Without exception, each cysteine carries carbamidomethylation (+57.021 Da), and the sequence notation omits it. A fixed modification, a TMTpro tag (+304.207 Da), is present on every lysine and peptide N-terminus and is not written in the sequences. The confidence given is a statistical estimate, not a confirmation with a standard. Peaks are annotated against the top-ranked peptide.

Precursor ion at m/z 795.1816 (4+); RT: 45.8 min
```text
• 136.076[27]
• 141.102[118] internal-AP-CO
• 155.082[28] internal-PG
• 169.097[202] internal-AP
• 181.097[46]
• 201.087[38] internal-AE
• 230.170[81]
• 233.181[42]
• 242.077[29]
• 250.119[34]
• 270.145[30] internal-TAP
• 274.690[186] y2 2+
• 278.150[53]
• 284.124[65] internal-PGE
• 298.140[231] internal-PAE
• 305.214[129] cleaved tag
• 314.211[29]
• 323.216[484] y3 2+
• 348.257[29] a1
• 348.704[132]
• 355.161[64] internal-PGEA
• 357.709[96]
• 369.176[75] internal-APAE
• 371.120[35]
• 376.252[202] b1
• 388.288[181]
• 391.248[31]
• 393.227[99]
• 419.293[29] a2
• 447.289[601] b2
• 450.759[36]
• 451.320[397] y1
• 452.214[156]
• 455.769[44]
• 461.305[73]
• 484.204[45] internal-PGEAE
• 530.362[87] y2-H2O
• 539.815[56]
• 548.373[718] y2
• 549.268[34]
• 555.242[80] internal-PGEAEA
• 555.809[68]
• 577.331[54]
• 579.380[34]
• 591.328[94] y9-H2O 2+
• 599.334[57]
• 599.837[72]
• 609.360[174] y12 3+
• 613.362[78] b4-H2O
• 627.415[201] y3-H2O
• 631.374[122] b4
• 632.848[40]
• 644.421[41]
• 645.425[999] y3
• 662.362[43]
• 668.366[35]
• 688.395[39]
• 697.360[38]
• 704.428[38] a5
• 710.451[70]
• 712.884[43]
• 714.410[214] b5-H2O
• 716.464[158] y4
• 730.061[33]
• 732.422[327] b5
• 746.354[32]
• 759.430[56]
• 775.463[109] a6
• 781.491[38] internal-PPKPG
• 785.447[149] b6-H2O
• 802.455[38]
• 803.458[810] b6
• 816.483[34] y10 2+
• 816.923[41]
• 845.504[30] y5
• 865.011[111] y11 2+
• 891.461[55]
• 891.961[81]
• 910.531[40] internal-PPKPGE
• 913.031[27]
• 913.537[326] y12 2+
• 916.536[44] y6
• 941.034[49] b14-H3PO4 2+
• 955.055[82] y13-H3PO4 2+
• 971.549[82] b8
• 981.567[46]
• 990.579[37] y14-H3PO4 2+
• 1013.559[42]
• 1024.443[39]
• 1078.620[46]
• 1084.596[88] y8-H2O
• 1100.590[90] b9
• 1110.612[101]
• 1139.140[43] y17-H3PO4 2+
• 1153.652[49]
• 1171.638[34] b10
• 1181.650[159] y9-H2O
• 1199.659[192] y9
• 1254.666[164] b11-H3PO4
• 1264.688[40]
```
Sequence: AAPSTAPAEAT(ph)PPKPGEAEAPPK
ID confidence: 99%
Mods: phosphorylation on T11
Chemical formula: C120[13C]21H229N28[15N]6O45P
Monoisotopic mass: 3176.6940 Da
Precursor error: +1.0 ppm
Matched intensity: 77%
Taxon: Homo sapiens
Neutral mass: 3176.697 Da
Residues the ladder does not order: P3-S4, P7-A8, P15-E17

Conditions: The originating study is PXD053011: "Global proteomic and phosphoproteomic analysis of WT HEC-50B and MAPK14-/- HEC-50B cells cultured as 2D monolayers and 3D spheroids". Sample from Homo sapiens. Conditions of this sample: strain: HEC-50B; material: cells; time: 12 days culture; extract: phosphopeptides (Fe-NTA enrichment); mixed conditions: wild type and MAPK14 knockout, 2D monolayer and 3D spheroid; fraction: 3. The peptides come from proteins digested with trypsin. The mass spectrometer used was Orbitrap Exploris 480, with HCD as the fragmentation method.